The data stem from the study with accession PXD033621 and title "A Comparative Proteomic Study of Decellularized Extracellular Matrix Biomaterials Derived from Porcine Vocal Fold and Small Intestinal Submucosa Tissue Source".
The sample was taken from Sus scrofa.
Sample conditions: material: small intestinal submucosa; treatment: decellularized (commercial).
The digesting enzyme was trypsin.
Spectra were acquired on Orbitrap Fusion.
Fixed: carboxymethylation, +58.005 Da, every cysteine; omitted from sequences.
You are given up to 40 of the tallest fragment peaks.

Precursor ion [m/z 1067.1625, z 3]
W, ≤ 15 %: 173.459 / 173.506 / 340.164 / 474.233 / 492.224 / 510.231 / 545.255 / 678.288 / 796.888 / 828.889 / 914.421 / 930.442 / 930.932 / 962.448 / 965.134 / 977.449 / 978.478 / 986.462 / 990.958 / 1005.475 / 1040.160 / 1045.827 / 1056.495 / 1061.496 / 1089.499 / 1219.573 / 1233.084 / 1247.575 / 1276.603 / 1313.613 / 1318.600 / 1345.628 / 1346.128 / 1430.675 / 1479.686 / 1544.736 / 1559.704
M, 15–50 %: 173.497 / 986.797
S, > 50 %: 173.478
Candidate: GGAGPP(ox)GPEGGKGP(ox)AGP(ox)PGPP(ox)GAAGTP(ox)GLQGM(ox)P(ox)GER, doubtful, 25% / GGAGPP(ox)GPEGGKGP(ox)AGP(ox)P(ox)GPPGAAGTP(ox)GLQGM(ox)P(ox)GER, doubtful, 10% / GGAGPP(ox)GPEGGKGP(ox)AGPP(ox)GP(ox)PGAAGTP(ox)GLQGM(ox)P(ox)GER, doubtful, 5%
Neutral mass: 3198.466 Da
Explained peaks (first sequence): 340.164 is b5; 474.233 is y4; 492.224 is b7-H2O; 510.231 is b7; 545.255 is y10^2; 678.288 is y6; 796.888 is y17-CH4SO^2; 828.889 is y17^2; 962.448 is y20^2; 978.478 is b12; 990.958 is y21^2; 1005.475 is b25^2; 1045.827 is precursor-CH4SO^3; 1061.496 is precursor-NH3^3; 1089.499 is y10; 1219.573 is b15; 1247.575 is y12; 1276.603 is b16; 1318.600 is y13; 1345.628 is y29^2; 1346.128 is y29^2 isotope; 1430.675 is y31^2; 1559.704 is y16